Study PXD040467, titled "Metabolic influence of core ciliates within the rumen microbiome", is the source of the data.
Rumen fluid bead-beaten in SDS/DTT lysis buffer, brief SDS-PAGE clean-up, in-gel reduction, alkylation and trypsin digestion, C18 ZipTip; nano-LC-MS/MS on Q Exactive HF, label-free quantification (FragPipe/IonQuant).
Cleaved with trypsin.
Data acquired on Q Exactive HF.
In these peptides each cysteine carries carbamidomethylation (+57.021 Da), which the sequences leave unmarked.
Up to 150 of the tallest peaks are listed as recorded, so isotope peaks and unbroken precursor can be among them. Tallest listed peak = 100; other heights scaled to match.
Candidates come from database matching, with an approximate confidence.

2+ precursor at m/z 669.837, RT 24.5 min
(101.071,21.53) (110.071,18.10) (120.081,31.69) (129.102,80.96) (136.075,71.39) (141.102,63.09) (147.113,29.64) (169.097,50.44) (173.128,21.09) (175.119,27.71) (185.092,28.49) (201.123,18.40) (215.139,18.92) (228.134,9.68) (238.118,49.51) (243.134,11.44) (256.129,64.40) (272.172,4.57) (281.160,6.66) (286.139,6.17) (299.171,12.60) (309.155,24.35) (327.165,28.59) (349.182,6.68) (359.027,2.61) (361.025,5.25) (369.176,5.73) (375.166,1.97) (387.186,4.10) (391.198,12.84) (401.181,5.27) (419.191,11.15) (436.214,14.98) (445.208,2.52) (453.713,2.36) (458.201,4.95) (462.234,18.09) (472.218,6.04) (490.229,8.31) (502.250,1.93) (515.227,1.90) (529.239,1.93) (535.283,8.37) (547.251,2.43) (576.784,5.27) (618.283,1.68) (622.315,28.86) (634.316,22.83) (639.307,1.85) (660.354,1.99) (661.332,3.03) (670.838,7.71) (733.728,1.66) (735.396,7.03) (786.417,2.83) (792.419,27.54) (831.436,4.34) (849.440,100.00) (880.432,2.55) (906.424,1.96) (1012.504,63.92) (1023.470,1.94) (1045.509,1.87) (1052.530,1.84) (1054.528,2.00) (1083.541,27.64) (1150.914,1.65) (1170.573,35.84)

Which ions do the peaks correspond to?
- 175.119: y_1 +R
- 349.182: y_3 +SS
- 436.214: y_4 +S
- 535.283: y_5 +V
- 622.315: y_6 +S
- 735.396: y_7 +L
- 792.419: y_8 +G
- 849.440: y_9 +G
- 1012.504: y_10 +Y
- 1083.541: y_11 +A
- 1170.573: y_12 +S
- 634.316: y_13^2 +P
- 169.097: b_2 +AP
- 256.129: b_3 +S
- 327.165: b_4 +A
- 490.229: b_5 +Y
- 547.251: b_6 +G
- 419.191: y_4-NH3
- 831.436: y_9-H2O
- 576.784: y_12-H2O^2
- 238.118: b_3-H2O
- 309.155: b_4-H2O
- 472.218: b_5-H2O
- 529.239: b_6-H2O
- 141.102: a_2
- 228.134: a_3
- 299.171: a_4
- 462.234: a_5
- 173.128: LS-CO internal
- 185.092: PS internal
- 201.123: LS internal
- 391.198: YGGL internal
- 136.075: imm Y

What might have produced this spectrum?
1) APSAYGGLSVSSSR [99%]